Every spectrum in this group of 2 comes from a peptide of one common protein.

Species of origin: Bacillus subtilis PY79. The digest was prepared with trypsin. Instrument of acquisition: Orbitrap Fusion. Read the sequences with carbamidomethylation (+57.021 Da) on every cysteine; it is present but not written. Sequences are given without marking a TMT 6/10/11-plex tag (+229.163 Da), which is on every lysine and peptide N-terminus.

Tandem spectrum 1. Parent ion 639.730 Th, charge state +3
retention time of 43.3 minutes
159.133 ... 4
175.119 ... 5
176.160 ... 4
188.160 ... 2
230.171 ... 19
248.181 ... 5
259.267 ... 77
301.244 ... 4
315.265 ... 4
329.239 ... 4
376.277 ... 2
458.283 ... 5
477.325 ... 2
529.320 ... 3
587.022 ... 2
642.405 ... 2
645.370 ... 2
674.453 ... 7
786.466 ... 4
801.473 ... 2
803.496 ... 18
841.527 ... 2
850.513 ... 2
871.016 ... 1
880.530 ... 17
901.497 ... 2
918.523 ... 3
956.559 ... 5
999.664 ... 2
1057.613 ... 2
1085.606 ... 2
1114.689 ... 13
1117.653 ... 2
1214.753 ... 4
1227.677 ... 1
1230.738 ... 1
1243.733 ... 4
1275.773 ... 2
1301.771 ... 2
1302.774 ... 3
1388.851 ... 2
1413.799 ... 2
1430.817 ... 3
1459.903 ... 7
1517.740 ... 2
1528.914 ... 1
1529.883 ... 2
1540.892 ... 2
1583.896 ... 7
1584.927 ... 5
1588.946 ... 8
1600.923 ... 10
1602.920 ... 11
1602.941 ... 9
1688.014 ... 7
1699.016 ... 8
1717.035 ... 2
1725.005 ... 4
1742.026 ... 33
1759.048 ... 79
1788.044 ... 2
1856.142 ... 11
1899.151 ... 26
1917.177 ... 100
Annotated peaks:
y1 +R 175.12
y4 +AAK 674.45
y5 +E 803.50
y6 +D 918.52
y7 +K 1275.77
y9 +AL 1459.90
y10 +E 1588.95
b1 +V 329.24
b2 +E 458.28
b3 +A 529.32
b4 +L 642.41
b5 +K 999.66
b6 +D 1114.69
b7 +E 1243.73
y5-NH3 786.47
y6-NH3 901.50
a1 301.24
parent 1917.18
intact tag 230.17
Match: VEALKDEAAKR
Conf.: 0.99

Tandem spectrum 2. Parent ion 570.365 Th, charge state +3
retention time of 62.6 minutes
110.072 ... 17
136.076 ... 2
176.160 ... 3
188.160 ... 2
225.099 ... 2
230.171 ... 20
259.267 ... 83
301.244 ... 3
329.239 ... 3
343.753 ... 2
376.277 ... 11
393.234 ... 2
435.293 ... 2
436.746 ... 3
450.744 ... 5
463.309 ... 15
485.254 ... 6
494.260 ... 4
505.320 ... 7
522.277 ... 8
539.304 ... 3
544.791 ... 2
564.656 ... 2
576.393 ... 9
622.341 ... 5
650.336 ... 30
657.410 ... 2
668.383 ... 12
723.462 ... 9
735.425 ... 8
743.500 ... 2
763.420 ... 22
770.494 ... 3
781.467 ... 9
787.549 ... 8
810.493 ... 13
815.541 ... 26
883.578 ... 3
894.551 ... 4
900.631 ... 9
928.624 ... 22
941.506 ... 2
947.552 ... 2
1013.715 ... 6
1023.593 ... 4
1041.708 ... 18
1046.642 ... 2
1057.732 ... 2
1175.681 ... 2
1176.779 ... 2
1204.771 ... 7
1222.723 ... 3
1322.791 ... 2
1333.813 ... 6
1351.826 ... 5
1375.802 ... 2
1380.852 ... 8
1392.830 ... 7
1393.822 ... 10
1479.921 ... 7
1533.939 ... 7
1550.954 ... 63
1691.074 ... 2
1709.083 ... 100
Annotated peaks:
y1 +K 376.28
y2 +E 505.32
y3 +Y 668.38
y4 +L 781.47
y5 +L 894.55
y6 +E 1023.59
y7 +K 1380.85
b1 +V 329.24
b2++ +K 343.75
b3 +E 815.54
b4 +L 928.62
b5 +L 1041.71
b6 +Y 1204.77
b7 +E 1333.81
a1 301.24
a3 787.55
a4 900.63
a5 1013.72
a6 1176.78
parent 1709.08
imm Y 136.08
intact tag 230.17
Match: VKELLYEK
Conf.: 0.99

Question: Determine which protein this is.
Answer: Aerobic glycerol-3-phosphate dehydrogenase (glpD, P18158).

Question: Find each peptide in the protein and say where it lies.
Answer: VKELLYEK (197-204), VEALKDEAAKR (463-473).

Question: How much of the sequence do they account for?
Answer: Coverage = 19/555 residues = 3%.